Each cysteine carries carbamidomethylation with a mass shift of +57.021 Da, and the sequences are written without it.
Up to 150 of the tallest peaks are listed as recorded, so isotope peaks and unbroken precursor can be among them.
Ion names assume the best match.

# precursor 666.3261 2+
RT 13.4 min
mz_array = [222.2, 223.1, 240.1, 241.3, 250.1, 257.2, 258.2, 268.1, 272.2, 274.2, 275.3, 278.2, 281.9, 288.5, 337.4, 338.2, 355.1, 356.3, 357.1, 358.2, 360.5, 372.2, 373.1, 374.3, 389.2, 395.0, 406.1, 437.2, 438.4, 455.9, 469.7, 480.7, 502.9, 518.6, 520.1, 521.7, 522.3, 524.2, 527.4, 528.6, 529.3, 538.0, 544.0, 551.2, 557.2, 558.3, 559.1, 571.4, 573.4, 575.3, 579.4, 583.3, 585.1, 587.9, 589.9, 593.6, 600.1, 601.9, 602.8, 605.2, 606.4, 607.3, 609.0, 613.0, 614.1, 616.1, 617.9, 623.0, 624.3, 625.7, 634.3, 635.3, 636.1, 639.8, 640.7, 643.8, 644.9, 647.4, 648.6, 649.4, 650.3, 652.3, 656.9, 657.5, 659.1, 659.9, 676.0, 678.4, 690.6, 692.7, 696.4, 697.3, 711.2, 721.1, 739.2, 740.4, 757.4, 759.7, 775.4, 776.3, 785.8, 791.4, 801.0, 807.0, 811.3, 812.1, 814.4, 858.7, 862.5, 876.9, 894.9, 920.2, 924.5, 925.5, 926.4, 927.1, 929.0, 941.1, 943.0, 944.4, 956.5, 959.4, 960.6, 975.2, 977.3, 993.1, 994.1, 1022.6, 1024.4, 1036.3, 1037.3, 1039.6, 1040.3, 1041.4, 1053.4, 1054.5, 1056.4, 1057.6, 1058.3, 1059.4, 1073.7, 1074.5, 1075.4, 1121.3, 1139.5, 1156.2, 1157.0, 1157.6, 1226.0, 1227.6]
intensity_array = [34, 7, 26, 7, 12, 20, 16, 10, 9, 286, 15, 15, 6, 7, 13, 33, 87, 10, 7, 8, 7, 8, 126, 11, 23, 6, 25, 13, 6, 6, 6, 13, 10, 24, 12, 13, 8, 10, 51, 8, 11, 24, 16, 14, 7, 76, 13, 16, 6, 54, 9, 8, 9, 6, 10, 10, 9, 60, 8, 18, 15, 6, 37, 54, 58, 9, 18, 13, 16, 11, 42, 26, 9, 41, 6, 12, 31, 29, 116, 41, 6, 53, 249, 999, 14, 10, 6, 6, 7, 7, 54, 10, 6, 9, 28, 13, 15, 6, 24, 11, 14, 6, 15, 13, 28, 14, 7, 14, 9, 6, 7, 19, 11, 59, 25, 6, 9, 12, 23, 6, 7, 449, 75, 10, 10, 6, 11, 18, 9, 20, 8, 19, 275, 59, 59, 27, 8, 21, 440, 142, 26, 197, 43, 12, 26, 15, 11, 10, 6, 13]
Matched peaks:
mz,ion
240.1,b2-H2O
274.2,y2
355.1,b3-H2O
356.3,b3-H2O M+1
373.1,b3
374.3,b3 M+1
389.2,y3
575.3,y5
601.9,y11++
652.3,b6-H2O
657.5,precursor-H2O++
775.4,y7
776.3,y7 M+1
925.5,b9-H2O
959.4,y9
960.6,y9 M+1
1040.3,b10-H2O
1058.3,b10
1059.4,b10 M+1
1074.5,y10
1075.4,y10 M+1
1139.5,b11-H2O
Proposed peptides:
* EKDPSLSGEDVR (confidence 0.99)
Mods: none; Chemical formula: C54H90N16O23; Calculated mass: 1330.6365 Da; Share of listed intensity explained: 59%; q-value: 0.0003; Protein match: DNA gyrase subunit B (gyrB, B2URM5); Protein positions: 336-347; Protein's organism: Akkermansia muciniphila; Neutral mass: 1330.638 Da; Order not fixed by the main ion series: P4-S5, L6-S7, G8-E9, V11-R12

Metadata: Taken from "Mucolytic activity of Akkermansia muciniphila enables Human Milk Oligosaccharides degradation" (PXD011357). Material from Akkermansia muciniphila ATCC BAA-835 was analysed. The sample: strain: Muc T (ATCC BAA-835); material: cells; genotype: wild type; medium: basal medium with 0.5% purified mucin; time: 15 h. enzyme=trypsin. How were the spectra acquired? On LTQ Orbitrap, using CID. The fragment scans are low resolution (about ±0.5 m/z).